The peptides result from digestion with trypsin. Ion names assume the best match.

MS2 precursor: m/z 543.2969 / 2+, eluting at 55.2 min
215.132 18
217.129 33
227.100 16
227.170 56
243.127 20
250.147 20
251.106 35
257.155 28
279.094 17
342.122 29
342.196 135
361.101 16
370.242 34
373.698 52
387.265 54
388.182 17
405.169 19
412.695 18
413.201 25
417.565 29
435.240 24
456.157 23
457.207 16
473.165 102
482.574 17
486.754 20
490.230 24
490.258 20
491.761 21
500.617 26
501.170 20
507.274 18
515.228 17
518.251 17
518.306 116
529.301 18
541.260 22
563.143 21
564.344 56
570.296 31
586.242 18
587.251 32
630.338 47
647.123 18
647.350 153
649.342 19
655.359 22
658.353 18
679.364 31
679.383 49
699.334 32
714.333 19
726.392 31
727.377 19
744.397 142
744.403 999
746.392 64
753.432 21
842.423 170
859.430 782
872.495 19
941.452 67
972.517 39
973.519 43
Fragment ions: 227.100: PE internal, 227.170: b2, 257.155: y2-17, 342.196: b3, 370.242: y3-17, 387.265: y3, 473.165: DPEM internal, 486.754: y8^2, 518.306: y4, 570.296: PEMLV internal, 630.338: y5-17, 647.350: y5, 699.334: b6, 726.392: y6-18, 727.377: y6-17, 744.403: y6, 859.430: y7, 972.517: y8, 973.519: y8+i
Best hit: LIDPEMLVR
How sure: confident, 99%
Alternative assignments: nothing close
Modified residues: none; Chemical formula: C48H84N12O14S; Matched intensity: 66%; Bond coverage: 6 of 8; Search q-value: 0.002; Observed mass: 1084.579 Da; Order not fixed by the main ion series: L7-R9